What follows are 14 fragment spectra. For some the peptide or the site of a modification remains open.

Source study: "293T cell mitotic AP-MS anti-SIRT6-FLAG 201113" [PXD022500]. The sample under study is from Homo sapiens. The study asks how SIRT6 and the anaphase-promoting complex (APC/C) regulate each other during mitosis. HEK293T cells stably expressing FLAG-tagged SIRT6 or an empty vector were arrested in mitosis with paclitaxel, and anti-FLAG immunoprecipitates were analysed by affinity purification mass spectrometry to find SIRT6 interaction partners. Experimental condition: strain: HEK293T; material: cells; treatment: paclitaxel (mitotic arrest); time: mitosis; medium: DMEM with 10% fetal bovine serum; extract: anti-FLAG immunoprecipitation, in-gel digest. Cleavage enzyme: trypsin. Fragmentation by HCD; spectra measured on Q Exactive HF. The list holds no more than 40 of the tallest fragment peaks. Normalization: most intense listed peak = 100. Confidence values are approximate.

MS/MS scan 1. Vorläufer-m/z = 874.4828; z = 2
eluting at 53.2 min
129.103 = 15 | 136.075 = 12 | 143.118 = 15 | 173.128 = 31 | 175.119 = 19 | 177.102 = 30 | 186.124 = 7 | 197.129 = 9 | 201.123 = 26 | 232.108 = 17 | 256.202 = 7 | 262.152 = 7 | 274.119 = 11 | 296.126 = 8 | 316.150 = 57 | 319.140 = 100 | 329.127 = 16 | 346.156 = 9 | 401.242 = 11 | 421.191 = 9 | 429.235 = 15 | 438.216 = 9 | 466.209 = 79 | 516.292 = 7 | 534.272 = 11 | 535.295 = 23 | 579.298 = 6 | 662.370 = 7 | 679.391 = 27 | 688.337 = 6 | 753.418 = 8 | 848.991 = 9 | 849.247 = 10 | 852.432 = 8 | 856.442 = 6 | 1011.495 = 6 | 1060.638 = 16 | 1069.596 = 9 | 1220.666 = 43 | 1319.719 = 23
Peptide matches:
1. SLDIVC[+57.0215]K[+57.0215]PVPFFLR [0.70]
Peak labels: 316.150: b3, 1220.666: y9, 173.128: a2, 679.391: y5, 201.123: b2, 1319.719: y10, 535.295: b9++, 175.119: y1, 1060.638: y8, 429.235: b4, 401.242: a4, 662.370: y5-NH3, 688.337: b6

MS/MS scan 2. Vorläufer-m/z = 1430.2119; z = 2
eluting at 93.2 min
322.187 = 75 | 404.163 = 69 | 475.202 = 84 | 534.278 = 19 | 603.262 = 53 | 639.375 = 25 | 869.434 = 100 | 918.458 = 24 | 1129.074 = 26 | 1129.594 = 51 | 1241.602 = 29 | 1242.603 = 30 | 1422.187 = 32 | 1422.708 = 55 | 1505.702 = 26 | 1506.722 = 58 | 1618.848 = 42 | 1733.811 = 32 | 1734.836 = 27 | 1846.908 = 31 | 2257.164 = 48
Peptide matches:
1. C[+39.9949]FLAQPVTLLDIYTHWQQTSELGR [0.40]
Peak labels: 869.434: b15-H2O++, 475.202: b4, 404.163: b3, 603.262: b5, 2257.164: y19, 1618.848: b14, 1733.811: y14, 1846.908: y15, 1242.603: b11 iso1, 1241.602: b11, 1505.702: y12, 1129.074: y19++, 918.458: y8

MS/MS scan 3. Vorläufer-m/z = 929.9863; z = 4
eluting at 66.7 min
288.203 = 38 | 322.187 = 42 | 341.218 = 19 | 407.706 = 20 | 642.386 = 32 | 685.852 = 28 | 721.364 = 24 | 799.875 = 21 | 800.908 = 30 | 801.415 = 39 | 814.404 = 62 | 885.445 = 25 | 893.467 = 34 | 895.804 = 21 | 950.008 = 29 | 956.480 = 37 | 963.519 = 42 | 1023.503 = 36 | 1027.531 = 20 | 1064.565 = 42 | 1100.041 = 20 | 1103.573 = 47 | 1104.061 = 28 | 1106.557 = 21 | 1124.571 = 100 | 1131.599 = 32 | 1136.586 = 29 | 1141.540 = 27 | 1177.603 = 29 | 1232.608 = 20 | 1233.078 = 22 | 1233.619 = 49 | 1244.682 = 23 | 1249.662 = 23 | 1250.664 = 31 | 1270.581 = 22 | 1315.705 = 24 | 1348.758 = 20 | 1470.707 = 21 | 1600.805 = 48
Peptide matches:
1. TLLEGPDPAELLLM[+15.9949]GSYLGKPGPPQPAAAPEGQDLR as its M+2 isotope [0.90]
Monoisotopic mass: 3713.8975 Da; Share of listed intensity explained: 55%; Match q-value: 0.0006
Peak labels: 1124.571: y11, 814.404: y7, 1233.619: y24++, 1600.805: y16, 1103.573: y22++, 801.415: y16++ iso1, 288.203: y2, 956.480: y9, 1023.503: b10, 893.467: y18++, 1250.664: b12 iso1, 800.908: y16++, 950.008: y19++, 1136.586: b11, 885.445: y8, 1249.662: b12, 1106.557: y11-H2O, 407.706: y7++

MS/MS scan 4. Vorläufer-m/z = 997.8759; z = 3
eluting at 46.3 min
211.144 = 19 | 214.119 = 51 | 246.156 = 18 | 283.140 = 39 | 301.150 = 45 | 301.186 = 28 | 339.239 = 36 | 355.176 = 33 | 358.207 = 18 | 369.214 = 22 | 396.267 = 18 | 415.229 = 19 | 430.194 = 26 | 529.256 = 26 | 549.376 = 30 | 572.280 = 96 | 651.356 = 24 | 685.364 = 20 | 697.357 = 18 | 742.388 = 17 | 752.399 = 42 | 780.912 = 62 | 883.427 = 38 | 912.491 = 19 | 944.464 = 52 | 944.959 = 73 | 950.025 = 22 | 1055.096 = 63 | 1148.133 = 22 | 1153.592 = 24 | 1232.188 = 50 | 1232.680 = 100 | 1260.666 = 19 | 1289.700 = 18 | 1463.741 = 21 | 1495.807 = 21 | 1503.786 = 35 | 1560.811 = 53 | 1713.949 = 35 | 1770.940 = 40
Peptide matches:
1. VNSLDPAWPIKPLPPNVNTSSIHVNPK[+57.0215] [0.55]
2. VNSLDPAWPIKPLPPNVNTSSIH[+57.0215]VNPK [0.10]
Too few site-determining ions to place the modification firmly.
Peak labels, taking the likeliest candidate: 1232.680: y22++ iso1, 1055.096: y19++, 780.912: y14++, 1560.811: y14, 214.119: b2, 1232.188: y22++, 301.150: b3, 1770.940: y16, 283.140: b3-H2O, 883.427: b8, 339.239: internal PIK, 355.176: internal PAW, 549.376: internal PIKPL, 301.186: y2, 529.256: b5, 430.194: internal NSLD, 1153.592: y10, 651.356: y5, 1148.133: y20++, 950.025: y17++, 1463.741: y13, 415.229: y3, 211.144: internal PI, 697.357: b7, 1289.700: y23++

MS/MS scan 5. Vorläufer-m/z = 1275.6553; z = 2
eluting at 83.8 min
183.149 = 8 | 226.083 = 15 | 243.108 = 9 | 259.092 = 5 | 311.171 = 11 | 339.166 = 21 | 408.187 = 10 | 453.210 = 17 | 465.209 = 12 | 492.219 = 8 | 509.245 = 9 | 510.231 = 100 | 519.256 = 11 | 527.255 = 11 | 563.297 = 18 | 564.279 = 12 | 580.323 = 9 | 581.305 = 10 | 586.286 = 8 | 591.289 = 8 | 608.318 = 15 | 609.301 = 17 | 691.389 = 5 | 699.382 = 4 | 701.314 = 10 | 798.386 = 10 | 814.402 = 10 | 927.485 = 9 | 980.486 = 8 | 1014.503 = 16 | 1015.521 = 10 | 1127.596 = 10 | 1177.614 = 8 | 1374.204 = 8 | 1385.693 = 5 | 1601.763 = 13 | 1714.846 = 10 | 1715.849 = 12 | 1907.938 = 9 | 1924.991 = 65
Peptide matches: none found

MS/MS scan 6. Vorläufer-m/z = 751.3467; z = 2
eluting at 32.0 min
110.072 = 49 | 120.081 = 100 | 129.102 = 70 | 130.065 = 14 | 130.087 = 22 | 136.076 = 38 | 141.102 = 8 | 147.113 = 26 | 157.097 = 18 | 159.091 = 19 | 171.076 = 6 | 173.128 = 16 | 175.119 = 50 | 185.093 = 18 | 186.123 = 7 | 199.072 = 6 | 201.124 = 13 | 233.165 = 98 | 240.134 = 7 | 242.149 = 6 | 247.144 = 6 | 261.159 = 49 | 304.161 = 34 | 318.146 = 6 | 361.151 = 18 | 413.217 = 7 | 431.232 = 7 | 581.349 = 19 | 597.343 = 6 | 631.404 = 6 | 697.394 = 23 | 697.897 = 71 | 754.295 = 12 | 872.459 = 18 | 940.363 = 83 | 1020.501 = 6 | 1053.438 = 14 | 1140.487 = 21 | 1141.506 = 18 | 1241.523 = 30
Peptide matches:
1. IFTSIGED[+57.0215]YDER [0.35]
2. IFTSIGEDYD[+57.0215]ER [0.35]
Too few site-determining ions to place the modification firmly.
Peak labels, taking the likeliest candidate: 120.081: immonium F, 233.165: a2, 940.363: y7, 175.119: y1, 261.159: b2, 136.076: immonium Y, 304.161: y2, 1241.523: y10, 1140.487: y9, 173.128: internal SI-CO, 1053.438: y8, 201.124: internal SI, 754.295: y5, 431.232: b4-H2O

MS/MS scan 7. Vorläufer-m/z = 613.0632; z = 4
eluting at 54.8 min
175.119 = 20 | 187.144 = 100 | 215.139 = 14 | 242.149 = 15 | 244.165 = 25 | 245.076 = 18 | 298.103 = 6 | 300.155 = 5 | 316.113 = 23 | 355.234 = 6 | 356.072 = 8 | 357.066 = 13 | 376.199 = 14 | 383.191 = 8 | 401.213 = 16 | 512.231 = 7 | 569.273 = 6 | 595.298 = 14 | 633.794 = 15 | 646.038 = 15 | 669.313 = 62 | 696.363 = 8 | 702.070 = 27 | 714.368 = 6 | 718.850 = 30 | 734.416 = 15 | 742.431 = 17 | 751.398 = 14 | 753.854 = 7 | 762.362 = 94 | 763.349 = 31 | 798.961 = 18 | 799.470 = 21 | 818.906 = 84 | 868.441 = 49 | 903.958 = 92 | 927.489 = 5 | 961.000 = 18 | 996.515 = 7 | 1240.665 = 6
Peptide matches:
1. TIEDAIAVLSVAEEAADRH[+57.0215]PER [0.70]
Peak labels: 187.144: a2, 762.362: y13++, 903.958: y16++, 818.906: y14++, 669.313: y11++, 868.441: y15++, 718.850: y12++, 316.113: internal EDA, 175.119: y1, 245.076: internal ED, 401.213: y3, 633.794: y10++, 595.298: y4, 751.398: y5, 215.139: b2, 376.199: y5++, 696.363: b7-H2O, 753.854: y13-NH3++, 512.231: b5-H2O, 355.234: internal AIAV, 569.273: y9++, 714.368: b7, 298.103: internal EDA-H2O, 300.155: internal DAI

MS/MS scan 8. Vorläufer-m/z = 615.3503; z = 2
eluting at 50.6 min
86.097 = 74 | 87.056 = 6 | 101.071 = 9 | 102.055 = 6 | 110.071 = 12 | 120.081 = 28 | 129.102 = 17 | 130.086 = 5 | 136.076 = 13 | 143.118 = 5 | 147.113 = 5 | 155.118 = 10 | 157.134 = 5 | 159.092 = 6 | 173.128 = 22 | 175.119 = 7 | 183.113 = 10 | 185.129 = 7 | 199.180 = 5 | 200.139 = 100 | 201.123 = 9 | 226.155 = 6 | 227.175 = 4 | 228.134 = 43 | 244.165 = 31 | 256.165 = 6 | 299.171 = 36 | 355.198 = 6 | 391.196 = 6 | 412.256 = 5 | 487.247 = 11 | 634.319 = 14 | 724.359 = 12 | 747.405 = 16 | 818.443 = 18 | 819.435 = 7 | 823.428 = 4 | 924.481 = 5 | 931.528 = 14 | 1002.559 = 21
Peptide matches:
1. [+57.0215]-GLALALFGGEPK [0.70]
Peak labels: 200.139: a2, 86.097: immonium L/I, 228.134: b2, 299.171: b3, 244.165: y2, 120.081: immonium F, 1002.559: y10, 818.443: y8, 129.102: y1-H2O, 747.405: y7, 634.319: y6, 931.528: y9, 487.247: y5, 185.129: internal LA, 102.055: immonium E, 87.056: a1, 226.155: y2-H2O, 256.165: internal ALA, 355.198: y3-H2O, 412.256: b4, 147.113: y1, 157.134: internal LA-CO, 130.086: y1-NH3

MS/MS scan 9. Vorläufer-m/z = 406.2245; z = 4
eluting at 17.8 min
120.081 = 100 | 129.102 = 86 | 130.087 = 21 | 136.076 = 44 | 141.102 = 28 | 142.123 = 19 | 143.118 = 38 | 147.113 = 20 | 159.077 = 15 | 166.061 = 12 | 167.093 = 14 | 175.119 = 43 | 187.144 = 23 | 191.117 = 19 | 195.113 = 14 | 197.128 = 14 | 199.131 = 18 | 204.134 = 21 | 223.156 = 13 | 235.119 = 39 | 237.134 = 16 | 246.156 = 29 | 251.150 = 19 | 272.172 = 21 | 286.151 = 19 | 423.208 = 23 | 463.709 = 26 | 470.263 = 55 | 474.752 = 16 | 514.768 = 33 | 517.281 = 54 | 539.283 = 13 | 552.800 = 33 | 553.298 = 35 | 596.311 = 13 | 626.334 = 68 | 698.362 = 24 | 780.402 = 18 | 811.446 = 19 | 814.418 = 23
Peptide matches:
1. LTGVFAPRPSTGPH[+57.0215]K [0.35]
Peak labels: 120.081: immonium F, 129.102: y1-H2O, 626.334: y11++, 517.281: y9++, 553.298: y10++ iso1, 552.800: y10++, 187.144: a2, 130.087: y1-NH3, 147.113: y1, 811.446: p++, 780.402: y7, 197.128: b2-H2O, 596.311: y5

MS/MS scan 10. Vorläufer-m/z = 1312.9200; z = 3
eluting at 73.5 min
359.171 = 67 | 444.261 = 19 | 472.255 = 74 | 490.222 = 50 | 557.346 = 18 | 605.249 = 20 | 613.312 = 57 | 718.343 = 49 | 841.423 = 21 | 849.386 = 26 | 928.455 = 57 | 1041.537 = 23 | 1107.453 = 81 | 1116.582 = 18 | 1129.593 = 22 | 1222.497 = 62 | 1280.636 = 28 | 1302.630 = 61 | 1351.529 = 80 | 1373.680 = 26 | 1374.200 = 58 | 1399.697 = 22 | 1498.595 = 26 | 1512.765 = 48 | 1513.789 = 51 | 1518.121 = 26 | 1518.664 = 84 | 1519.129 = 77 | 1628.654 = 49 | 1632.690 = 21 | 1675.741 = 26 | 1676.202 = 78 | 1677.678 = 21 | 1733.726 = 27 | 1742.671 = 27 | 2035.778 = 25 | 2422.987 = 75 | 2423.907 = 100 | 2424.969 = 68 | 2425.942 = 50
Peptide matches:
1. LPNFLSVEPRPFDPQYYEDEFEDEEMLDEEGR as its M+2 isotope [0.80]
2. LPNFLSVEPRPFDPQ[+0.9840]YYEDEFEDEEMLDEEGR as its M+1 isotope [0.05]
A deamidated peptide is hard to tell from a heavier isotope of the unmodified one.
Peak labels, taking the likeliest candidate: 1107.453: y9, 1351.529: y11, 2422.987: y19, 472.255: b4, 359.171: internal PNF, 1222.497: y10, 613.312: internal PRPFD, 490.222: y4, 718.343: y6, 1512.765: b13, 1742.671: y14, 1518.121: y24++, 1498.595: y12, 849.386: y7, 605.249: y5, 444.261: a4

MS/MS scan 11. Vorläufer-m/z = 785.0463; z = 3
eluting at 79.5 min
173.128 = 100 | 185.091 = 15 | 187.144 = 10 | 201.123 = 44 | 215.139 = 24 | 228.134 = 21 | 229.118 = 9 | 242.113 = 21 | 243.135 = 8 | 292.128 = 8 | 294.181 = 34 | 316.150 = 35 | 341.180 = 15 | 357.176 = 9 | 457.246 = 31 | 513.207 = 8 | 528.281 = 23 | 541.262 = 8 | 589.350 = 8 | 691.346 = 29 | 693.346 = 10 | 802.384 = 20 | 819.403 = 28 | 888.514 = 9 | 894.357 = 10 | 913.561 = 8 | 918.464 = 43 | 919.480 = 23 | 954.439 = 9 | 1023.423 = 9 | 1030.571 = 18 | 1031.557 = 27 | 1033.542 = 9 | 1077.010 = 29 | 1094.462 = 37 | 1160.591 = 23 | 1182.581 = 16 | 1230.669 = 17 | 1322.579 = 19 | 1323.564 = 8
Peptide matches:
1. TVDLQDAEEAVELVQYAYFK with a sodium ion in place of a proton (+21.982 Da) (unlocalised) [0.90]
Peak labels: 173.128: a2, 201.123: b2, 918.464: y7, 1094.462: b10, 316.150: b3, 294.181: y2, 457.246: y3, 1077.010: y18++, 691.346: y5, 819.403: y6, 1031.557: y8, 215.139: internal EL-CO, 528.281: y4, 1160.591: y9, 228.134: internal VQ, 802.384: y6-NH3, 1322.579: b12, 229.118: internal DL, 1023.423: b9, 954.439: y16-NH3++, 357.176: internal DLQ, 243.135: internal EL, 292.128: internal QY

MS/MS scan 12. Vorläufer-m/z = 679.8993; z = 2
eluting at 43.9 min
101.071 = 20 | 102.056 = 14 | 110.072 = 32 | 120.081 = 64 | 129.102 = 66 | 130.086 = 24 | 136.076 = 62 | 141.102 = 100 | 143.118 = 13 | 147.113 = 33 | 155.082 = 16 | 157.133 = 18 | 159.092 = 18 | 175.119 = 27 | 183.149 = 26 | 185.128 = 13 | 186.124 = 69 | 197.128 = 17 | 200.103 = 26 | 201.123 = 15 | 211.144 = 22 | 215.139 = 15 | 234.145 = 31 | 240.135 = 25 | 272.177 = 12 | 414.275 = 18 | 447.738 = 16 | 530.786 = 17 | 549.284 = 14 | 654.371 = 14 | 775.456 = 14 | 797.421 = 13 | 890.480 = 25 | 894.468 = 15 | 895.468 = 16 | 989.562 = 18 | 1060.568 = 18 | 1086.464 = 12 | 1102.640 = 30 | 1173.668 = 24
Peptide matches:
1. [+57.0215]-KALVDILSEVSK [0.60]
2. K[+57.0215]ALVDILSEVSK [0.30]
Too few site-determining ions to place the modification firmly.
Peak labels, taking the likeliest candidate: 186.124: b1, 129.102: y1-H2O, 147.113: y1, 234.145: y2, 1102.640: y10, 240.135: b2-NH3, 890.480: y8, 130.086: y1-NH3, 1173.668: y11, 989.562: y9, 102.056: immonium E, 775.456: y7, 549.284: y5

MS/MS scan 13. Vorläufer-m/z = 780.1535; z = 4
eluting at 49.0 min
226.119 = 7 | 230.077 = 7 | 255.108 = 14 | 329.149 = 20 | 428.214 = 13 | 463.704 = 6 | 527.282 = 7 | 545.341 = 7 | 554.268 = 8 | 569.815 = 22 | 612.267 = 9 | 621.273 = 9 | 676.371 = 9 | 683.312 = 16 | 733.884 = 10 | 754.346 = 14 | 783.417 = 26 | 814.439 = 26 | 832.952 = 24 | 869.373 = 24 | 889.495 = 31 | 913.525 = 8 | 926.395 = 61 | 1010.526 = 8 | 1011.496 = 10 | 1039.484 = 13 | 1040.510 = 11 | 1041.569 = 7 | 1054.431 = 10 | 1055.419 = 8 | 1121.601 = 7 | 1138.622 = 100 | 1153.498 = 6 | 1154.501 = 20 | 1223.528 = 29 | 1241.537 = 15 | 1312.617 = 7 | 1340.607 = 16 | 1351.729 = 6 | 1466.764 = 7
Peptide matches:
1. [+57.0215]-DRPQEADGIDSVIVVDNVPQVGPDRLEK [0.35]
2. D[+57.0215]RPQEADGIDSVIVVDNVPQVGPDRLEK [0.10]
3. DRPQE[+57.0215]ADGIDSVIVVDNVPQVGPDRLEK [0.05]
Too few site-determining ions to place the modification firmly.
Peak labels, taking the likeliest candidate: 1138.622: y10, 926.395: b8, 889.495: y16++, 1223.528: b11-H2O, 814.439: y7, 783.417: y14++, 869.373: b7, 832.952: y15++, 569.815: y10++, 1154.501: b10, 1340.607: b12, 683.312: b5, 1241.537: b11, 754.346: b6, 428.214: internal VVDN, 1039.484: b9, 733.884: y13++, 676.371: y12++, 612.267: b11-H2O++, 621.273: b11++, 554.268: b4, 1312.617: a12, 1466.764: y13, 230.077: internal DN, 545.341: y4, 1041.569: y9, 226.119: internal PQ, 1121.601: y10-NH3, 1351.729: y12, 463.704: b8++

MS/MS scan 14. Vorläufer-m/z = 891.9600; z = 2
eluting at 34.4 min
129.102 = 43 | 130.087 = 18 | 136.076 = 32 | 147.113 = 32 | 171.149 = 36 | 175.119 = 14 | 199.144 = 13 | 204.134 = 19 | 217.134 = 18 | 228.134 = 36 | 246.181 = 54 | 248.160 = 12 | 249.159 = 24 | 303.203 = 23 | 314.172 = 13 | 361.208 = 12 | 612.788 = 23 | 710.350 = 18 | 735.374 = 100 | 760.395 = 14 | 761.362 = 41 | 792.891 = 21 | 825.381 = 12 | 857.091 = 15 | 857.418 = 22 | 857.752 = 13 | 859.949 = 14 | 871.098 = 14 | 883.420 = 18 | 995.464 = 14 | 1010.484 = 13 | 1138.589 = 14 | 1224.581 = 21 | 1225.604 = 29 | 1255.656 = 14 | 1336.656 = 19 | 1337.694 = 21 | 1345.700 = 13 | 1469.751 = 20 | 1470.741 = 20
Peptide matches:
1. VVDPFSKK[+57.0215]DWYDVK [0.65]
2. VVDPFSK[+57.0215]KDWYDVK [0.05]
Too few site-determining ions to place the modification firmly.
Peak labels, taking the likeliest candidate: 735.374: y11++, 246.181: y2, 129.102: y1-H2O, 171.149: a2, 147.113: y1, 136.076: immonium Y, 1225.604: y9, 792.891: y12++, 1469.751: y11, 130.087: y1-NH3, 710.350: y5, 1138.589: y8, 760.395: internal PFSKK[+57.0215]D, 314.172: b3, 199.144: b2, 1010.484: y7, 361.208: y3, 825.381: y6